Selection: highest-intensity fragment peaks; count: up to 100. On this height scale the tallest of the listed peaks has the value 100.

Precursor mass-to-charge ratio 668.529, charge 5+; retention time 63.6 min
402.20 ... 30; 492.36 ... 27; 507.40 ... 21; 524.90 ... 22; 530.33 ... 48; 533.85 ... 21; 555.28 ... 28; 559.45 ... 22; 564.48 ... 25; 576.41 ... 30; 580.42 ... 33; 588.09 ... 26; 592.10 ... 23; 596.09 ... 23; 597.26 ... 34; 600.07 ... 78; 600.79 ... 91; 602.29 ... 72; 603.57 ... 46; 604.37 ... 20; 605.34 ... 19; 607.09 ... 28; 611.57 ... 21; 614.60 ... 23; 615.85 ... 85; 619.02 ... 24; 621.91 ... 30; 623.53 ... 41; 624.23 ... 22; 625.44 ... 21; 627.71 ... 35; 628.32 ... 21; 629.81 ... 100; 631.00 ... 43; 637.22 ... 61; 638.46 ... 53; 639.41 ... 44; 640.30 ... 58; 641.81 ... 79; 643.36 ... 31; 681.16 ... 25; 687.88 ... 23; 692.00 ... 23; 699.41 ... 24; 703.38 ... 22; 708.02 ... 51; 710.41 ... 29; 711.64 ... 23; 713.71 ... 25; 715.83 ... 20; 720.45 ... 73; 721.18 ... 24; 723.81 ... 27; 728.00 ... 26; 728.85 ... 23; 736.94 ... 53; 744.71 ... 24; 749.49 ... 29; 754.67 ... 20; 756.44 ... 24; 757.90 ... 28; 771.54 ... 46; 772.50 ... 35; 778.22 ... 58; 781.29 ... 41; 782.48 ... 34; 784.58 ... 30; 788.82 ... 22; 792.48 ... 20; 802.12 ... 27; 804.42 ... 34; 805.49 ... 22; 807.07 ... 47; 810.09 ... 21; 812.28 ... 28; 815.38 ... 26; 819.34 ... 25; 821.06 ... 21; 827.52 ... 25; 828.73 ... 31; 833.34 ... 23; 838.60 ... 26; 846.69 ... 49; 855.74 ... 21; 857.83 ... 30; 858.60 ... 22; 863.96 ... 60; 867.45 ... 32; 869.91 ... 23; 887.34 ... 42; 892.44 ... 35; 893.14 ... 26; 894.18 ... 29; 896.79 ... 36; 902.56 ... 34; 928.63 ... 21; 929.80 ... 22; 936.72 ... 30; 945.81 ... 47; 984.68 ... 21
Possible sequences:
1) LPHNATTGYEELLSEAGPAEPTDSSGALQGGLR (0.90)
Formula: C142H224N40O53
Monoisotopic mass: 3337.6062 Da
Matched intensity: 11%
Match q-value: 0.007
Species: Mus musculus
Measured neutral mass: 3337.609 Da
Fragment ions:
m/z 402.20: y4
m/z 530.33: y5
m/z 643.36: y6
m/z 771.54: y8
m/z 945.81: y10
m/z 807.07: y17^2
m/z 792.48: b8
m/z 863.96: b16^2
m/z 892.44: b17^2

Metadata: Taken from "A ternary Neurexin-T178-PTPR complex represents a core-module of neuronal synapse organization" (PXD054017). The study covers Mus musculus and Rattus norvegicus. Experimental condition: material: brain membrane fraction; treatment: affinity purification with anti-NXPH1; method: Orbitrap Elite, CID top10. Digestion enzyme: trypsin. The peptide ions were fragmented by CID. Fragment tolerance: 0.5 m/z.